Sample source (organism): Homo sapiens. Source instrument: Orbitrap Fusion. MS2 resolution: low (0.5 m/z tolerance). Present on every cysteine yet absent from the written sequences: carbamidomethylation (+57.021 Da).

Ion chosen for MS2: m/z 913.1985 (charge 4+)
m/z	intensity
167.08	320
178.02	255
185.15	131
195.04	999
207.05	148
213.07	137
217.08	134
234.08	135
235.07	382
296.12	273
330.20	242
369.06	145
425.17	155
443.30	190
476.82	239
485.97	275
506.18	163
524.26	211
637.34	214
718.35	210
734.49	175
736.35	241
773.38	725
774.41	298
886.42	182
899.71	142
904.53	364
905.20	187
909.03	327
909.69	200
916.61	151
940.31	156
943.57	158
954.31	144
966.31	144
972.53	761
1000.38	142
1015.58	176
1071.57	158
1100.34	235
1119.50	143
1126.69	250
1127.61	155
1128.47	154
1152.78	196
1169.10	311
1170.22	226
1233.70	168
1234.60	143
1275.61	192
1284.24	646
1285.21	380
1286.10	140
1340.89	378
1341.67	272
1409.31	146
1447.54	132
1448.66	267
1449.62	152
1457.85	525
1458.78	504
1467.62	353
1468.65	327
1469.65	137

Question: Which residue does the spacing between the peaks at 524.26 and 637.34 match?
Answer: The spacing of 113.08 matches leucine or isoleucine (L/I), whose residue mass is 113.08.

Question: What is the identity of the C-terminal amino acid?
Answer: Lysine, symbol K.

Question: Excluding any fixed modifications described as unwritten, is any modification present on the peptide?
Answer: Yes, it carries a heavy SILAC label on R18 and a heavy SILAC label on K31.

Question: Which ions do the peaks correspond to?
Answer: 167.08 (a2) | 185.15 (y3²⁺) | 195.04 (b2) | 213.07 (b4²⁺) | 296.12 (b3) | 425.17 (b4) | 485.97 (b9²⁺) | 506.18 (b5-H2O) | 524.26 (b5) | 637.34 (b6) | 718.35 (b7-H2O) | 734.49 (y12²⁺) | 736.35 (b7) | 773.38 (y6) | 774.41 (y6 isotope) | 886.42 (y7) | 909.03 (prec-H2O⁴⁺) | 943.57 (y15²⁺) | 972.53 (y24³⁺) | 1015.58 (y8) | 1152.78 (y29³⁺) | 1169.10 (y19²⁺) | 1233.70 (y20²⁺) | 1284.24 (y21²⁺) | 1340.89 (y22²⁺) | 1409.31 (y23²⁺) | 1448.66 (y24-H2O²⁺) | 1457.85 (y24²⁺) | 1467.62 (y12) | 1468.65 (y12 isotope)

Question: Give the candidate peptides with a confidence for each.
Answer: GHTEVIVPHLTESYNSHR(+10.01)DPPEEEIPFCTLK(+8.01)
P(correct): 99%